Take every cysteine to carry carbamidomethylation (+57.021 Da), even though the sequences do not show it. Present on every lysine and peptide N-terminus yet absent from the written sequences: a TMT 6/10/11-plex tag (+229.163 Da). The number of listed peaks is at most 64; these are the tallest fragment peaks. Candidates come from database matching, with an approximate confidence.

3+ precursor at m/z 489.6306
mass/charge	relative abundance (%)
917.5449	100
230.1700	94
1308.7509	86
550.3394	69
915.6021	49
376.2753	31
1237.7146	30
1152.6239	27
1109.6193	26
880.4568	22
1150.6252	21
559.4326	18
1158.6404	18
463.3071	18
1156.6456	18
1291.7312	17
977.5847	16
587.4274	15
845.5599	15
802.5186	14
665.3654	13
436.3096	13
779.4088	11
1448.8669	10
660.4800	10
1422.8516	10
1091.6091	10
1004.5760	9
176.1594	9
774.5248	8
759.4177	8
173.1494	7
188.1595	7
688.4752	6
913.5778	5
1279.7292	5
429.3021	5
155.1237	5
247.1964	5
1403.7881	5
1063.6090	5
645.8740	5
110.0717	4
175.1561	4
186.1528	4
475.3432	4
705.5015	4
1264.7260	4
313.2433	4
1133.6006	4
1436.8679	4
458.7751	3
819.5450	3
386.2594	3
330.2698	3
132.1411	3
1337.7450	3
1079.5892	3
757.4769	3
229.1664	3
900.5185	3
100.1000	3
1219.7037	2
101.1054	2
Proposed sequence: KTNDSSK
Conf.: 0.99
Runners-up: none
Modified residues: only the fixed ones
Elemental formula: C54[13C]12H114N13[15N]3O20
Calculated mass: 1465.8709 Da
Precursor error: -0.6 ppm
Matched intensity: 48%
Protein match: Uncharacterized lipoprotein SAV2368 (SAV2368, Q99RQ9)
Residues: 44-50
Observed mass: 1465.870 Da
Residues the ladder does not order: none
Peak annotations: 376.28 -> y1 +K, 463.31 -> y2 +S, 550.34 -> y3 +S, 665.37 -> y4 +D, 779.41 -> y5 +N, 880.46 -> y6 +T, 587.43 -> b1 +K, 688.48 -> b2 +T, 802.52 -> b3 +N, 917.54 -> b4 +D, 1004.58 -> b5 +S, 1091.61 -> b6 +S, 900.52 -> b4-17, 559.43 -> a1, 660.48 -> a2, 774.52 -> a3, 1063.61 -> a6, 230.17 -> tag ion

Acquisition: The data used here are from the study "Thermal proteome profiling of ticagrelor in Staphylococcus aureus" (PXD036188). The sample analysed here came from Staphylococcus aureus. Experimental condition: tmt mix: ticagrelor doses and temperatures (2D thermal proteome profiling). Peptides were generated by digestion with trypsin. The instrument in this experiment was Q Exactive.